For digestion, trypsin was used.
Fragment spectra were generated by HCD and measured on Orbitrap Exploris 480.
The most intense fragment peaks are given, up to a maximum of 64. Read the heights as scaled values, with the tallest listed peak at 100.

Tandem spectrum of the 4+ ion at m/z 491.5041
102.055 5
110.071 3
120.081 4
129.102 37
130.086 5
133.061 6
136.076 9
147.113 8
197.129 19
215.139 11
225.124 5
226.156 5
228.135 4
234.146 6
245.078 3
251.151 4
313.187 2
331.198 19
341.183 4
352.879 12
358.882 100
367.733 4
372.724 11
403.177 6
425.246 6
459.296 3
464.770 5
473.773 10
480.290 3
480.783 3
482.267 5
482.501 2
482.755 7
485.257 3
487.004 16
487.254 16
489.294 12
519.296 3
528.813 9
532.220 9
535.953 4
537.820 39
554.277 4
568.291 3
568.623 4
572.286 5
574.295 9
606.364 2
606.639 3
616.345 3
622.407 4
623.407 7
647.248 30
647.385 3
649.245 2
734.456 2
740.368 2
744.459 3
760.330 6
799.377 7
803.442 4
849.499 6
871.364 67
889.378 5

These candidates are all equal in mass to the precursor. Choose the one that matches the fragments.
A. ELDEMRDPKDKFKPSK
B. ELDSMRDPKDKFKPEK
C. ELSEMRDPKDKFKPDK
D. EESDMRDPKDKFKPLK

Answer: A, ELDEMRDPKDKFKPSK. Series b and y, matched ions: 14 for A, 5 for B, 2 for C and 1 for D.

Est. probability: 99%
Peak annotations: {"a(1)": 102.055, "F immonium": 120.081, "y(1)-H2O": 129.102, "y(1)-NH3": 130.086, "y(1)": 147.113, "a(2)": 215.139, "b(2)-H2O": 225.124, "PK internal": 226.156, "y(2)": 234.146, "DE internal": 245.078, "y(3)-H2O": 313.187, "y(3)": 331.198, "DPK internal": 341.183, "y(9)³⁺": 358.882, "y(6)²⁺": 367.733, "MRD internal": 403.177, "y(7)²⁺": 425.246, "y(4)": 459.296, "y(8)-H2O²⁺": 480.290, "y(8)-NH3²⁺": 480.783, "precursor-H2O⁴⁺": 487.004, "precursor-NH3⁴⁺": 487.254, "y(8)²⁺": 489.294, "KDKF internal": 519.296, "y(9)-H2O²⁺": 528.813, "DEMR internal": 532.220, "y(13)³⁺": 535.953, "y(9)²⁺": 537.820, "y(14)³⁺": 574.295, "y(5)": 606.364, "PKDKF internal": 616.345, "y(6)": 734.456, "b(7)-H2O": 871.364, "b(7)": 889.378}